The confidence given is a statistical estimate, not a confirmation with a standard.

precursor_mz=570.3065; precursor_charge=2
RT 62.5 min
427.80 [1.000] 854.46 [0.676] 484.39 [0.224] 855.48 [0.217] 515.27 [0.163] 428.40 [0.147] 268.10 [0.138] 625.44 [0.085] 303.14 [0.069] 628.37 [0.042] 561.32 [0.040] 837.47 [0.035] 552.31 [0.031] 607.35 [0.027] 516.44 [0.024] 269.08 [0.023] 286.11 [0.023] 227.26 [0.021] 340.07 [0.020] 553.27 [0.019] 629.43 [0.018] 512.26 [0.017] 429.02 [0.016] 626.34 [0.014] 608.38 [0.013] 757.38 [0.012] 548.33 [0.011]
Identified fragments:
b_3-H2O+ 268.10
y_2+ 303.14
y_7++ 427.80
y_8++ 484.39
b_5+ 512.26
y_4+ 515.27
y_4+ isotope 516.44
parent-H2O++ 561.32
b_6-H2O+ 607.35
b_6+ 625.44
b_6+ isotope 626.34
y_5+ 628.37
y_5+ isotope 629.43
y_7+ 854.46
y_7+ isotope 855.48
Likeliest peptide: ATIPELPDQR
Conf.: 0.99
Calculated monoisotopic mass: 1138.5982 Da
Mass error: +0.2 ppm
Cleavages seen: 5 of 9
Protein: Aspartyl/glutamyl-tRNA(Asn/Gln) amidotransferase subunit B (gatB, A0A7V9ZA53)
Species: Thermaerobacillus caldiproteolyticus
Observed mass: 1138.598 Da
Residues whose order the peaks leave open: A1-T2, P4-E5, P7-D8, Q9-R10

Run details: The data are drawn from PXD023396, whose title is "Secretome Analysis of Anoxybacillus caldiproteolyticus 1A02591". In terms of species, the sample is from Thermaerobacillus caldiproteolyticus. Experimental condition: strain: 1A02591; material: culture supernatant (secretome); medium: casein medium (0.3% casein, 0.2% yeast extract, artificial seawater, pH 7.5); time: 12 h growth at 55°C; extract: TCA/acetone precipitated proteins, trypsin digest; genome: JAEILW000000000. Digestion protease: trypsin. Tandem mass spectra were obtained on LTQ Orbitrap Elite by means of CID fragmentation. Low-resolution MS/MS; allow 0.5 m/z on fragment masses.